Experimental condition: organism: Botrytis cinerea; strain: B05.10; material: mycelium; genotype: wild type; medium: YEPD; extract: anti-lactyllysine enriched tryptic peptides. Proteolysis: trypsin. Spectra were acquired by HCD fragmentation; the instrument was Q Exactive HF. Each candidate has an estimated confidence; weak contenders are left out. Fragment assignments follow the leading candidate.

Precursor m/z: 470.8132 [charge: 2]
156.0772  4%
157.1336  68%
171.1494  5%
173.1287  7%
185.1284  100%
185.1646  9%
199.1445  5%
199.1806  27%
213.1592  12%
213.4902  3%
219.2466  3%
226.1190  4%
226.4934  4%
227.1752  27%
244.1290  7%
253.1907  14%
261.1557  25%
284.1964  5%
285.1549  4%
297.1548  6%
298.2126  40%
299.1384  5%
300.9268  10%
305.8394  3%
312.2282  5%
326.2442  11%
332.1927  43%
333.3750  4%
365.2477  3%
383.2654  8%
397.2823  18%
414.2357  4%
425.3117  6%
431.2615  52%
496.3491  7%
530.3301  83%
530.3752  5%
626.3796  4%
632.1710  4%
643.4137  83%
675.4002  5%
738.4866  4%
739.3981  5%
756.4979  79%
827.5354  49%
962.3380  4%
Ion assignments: y2 +NK = 261.1557, y3 +A = 332.1927, y4 +V = 431.2615, y5 +V = 530.3301, y6 +L = 643.4137, y7 +I = 756.4979, y8 +A = 827.5354, b2 +IA = 185.1284, b3 +I = 298.2126, y2-NH3 = 244.1290, y4-NH3 = 414.2357, a2 = 157.1336, internal VV-CO = 171.1494, internal LV-CO = 185.1646, internal VV = 199.1445, internal IL-CO = 199.1806, internal LV = 213.1592, internal IL = 227.1752, internal VAN = 285.1549, internal LVV = 312.2282, internal ILV = 326.2442, internal LVVA = 383.2654, internal AILV = 397.2823, internal ILVV = 425.3117
Proposed sequence: IAILVVANK, probability 99%
Modified residues: none | Monoisotopic mass: 939.6117 Da | Error: +0.2 ppm | Matched intensity: 87% | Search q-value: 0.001 | Measured neutral mass: 939.612 Da | Residues whose order the peaks leave open: N8-K9